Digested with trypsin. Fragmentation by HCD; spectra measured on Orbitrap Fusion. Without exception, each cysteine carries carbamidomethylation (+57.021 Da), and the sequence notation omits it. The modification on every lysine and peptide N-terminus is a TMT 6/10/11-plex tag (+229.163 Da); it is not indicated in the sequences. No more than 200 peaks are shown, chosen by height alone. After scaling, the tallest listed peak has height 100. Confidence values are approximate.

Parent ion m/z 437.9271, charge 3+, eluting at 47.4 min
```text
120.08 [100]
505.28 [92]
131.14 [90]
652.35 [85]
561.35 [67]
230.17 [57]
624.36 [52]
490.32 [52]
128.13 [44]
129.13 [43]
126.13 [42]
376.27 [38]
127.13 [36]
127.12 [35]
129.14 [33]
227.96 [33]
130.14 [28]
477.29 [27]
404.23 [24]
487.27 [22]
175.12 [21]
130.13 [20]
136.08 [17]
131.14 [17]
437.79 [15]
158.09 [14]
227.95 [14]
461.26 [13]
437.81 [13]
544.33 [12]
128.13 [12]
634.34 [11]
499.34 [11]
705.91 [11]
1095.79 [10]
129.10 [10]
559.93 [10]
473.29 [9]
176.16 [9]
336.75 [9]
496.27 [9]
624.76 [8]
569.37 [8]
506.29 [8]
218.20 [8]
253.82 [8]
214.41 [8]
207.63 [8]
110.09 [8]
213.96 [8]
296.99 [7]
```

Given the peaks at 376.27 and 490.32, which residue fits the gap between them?
The distance between the peaks is 114.05, which fits the residue mass of asparagine (N), 114.04.

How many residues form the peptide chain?
8 amino acid residues.

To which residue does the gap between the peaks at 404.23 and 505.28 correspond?
Difference 101.05, in line with threonine (T) (residue mass 101.05).

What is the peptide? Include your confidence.
1) SSTFVANK | 0.99

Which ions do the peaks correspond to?
120.08,imm F
126.13,reporter ion
127.12,reporter ion
127.13,reporter ion
128.13,reporter ion
128.13,reporter ion
129.13,reporter ion
129.14,reporter ion
130.13,reporter ion
130.14,reporter ion
131.14,reporter ion
131.14,reporter ion
230.17,cleaved tag
376.27,y1
404.23,b2
473.29,y2-NH3
477.29,a3
487.27,b3-H2O
490.32,y2
505.28,b3
506.29,b3 13C
544.33,y3-NH3
561.35,y3
624.36,a4
634.34,b4-H2O
652.35,b4

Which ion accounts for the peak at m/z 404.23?
m/z: 404.23 | Ion: b2 | Description: the first 2 residues (SS), charge 1+

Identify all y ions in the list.
y1, y2 and y3.